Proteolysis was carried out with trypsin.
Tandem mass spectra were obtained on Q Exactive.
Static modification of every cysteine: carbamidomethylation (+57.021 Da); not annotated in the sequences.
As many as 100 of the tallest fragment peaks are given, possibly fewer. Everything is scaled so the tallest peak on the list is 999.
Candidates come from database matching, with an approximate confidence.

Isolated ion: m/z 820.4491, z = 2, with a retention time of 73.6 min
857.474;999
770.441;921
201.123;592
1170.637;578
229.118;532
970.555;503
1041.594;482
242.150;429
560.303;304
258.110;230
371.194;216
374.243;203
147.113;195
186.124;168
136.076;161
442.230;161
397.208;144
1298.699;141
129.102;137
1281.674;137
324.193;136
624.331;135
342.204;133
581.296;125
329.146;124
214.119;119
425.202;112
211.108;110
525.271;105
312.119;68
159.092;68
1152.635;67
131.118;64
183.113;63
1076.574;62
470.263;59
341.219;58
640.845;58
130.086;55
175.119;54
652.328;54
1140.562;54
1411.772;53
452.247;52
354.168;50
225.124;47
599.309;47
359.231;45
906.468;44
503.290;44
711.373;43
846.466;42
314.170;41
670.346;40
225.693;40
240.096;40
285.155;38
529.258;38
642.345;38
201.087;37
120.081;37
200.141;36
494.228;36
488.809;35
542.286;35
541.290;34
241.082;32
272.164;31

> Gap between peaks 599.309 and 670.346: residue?
A gap of 71.037 fits alanine (A), residue mass 71.037.

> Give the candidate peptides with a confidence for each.
EVLQEALSPLGEGAVK, probability 0.99

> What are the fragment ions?
y1-H2O at 129.102, y1-NH3 at 130.086, y1 at 147.113, int EA at 201.087, a2 at 201.123, b2-H2O at 211.108, b2 at 229.118, int QE-H2O at 240.096, int LQ at 242.150, int QE at 258.110, int EAL at 314.170, b3-H2O at 324.193, int QEA at 329.146, int VLQ at 341.219, b3 at 342.204, int LQE at 371.194, y4 at 374.243, int PLGE at 397.208, int LQEA at 442.230, b4-H2O at 452.247, b4 at 470.263, y5 at 503.290, y6-H2O at 542.286, y6 at 560.303, b5-H2O at 581.296, b5 at 599.309, y13-H2O(2+) at 640.845, a6 at 642.345, b6-H2O at 652.328, b6 at 670.346, y8 at 770.441, y9 at 857.474, y10 at 970.555, y11 at 1041.594, y12-H2O at 1152.635, y12 at 1170.637, y13-NH3 at 1281.674, y13 at 1298.699, y14 at 1411.772

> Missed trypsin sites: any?
None.

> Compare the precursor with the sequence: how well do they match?
A theoretical m/z of 820.4487 puts the error at +0.5 ppm.